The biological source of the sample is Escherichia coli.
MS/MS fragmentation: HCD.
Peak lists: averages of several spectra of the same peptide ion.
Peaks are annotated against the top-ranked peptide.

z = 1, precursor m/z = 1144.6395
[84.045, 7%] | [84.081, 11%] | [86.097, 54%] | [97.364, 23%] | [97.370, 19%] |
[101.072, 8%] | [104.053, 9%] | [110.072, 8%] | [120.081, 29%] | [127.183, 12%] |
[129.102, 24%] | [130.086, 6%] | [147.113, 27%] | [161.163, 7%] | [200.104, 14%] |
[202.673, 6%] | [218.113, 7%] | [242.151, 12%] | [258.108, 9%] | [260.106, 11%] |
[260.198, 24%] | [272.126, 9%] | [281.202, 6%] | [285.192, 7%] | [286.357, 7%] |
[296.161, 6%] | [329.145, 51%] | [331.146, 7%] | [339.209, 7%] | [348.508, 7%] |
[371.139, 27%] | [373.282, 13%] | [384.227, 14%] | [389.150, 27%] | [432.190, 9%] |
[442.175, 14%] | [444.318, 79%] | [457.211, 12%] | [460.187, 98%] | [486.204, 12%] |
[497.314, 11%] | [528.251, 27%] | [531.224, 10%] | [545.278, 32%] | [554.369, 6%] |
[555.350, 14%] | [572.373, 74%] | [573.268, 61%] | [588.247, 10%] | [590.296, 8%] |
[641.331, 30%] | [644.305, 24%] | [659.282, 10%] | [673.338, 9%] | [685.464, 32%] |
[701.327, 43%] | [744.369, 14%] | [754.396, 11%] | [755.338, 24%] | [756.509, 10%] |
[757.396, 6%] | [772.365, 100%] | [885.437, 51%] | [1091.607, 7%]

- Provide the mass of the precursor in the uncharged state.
  1143.632 Da, which is the difference m/z − 1.00728 multiplied by 1.

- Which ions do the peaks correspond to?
  147.113 (y1 +K) | 260.198 (y2 +L) | 373.282 (y3 +L) | 444.318 (y4 +A) | 572.373 (y5 +Q) | 685.464 (y6 +I) | 756.509 (y7 +A) | 260.106 (b3 +MGA) | 389.150 (b4 +E) | 460.187 (b5 +A) | 573.268 (b6 +I) | 701.327 (b7 +Q) | 772.365 (b8 +A) | 885.437 (b9 +L) | 129.102 (y1-H2O) | 555.350 (y5-NH3) | 442.175 (b5-H2O) | 755.338 (b8-NH3) | 432.190 (a5) | 545.278 (a6) | 673.338 (a7) | 744.369 (a8) | 200.104 (QA internal) | 242.151 (IQ internal) | 258.108 (GAE internal) | 272.126 (AEA internal) | 329.145 (GAEA internal) | 384.227 (AIQA internal) | 84.045 (imm(E-H2O)) | 84.081 (imm(K-NH3)) | 86.097 (imm(L/I)) | 101.072 (imm(Q)) | 104.053 (imm(M))

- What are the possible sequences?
  MGAEAIQALLK 99%

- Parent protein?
  DNA-directed RNA polymerase subunit beta' (rpoC, P0A8T7), residues 180 to 190.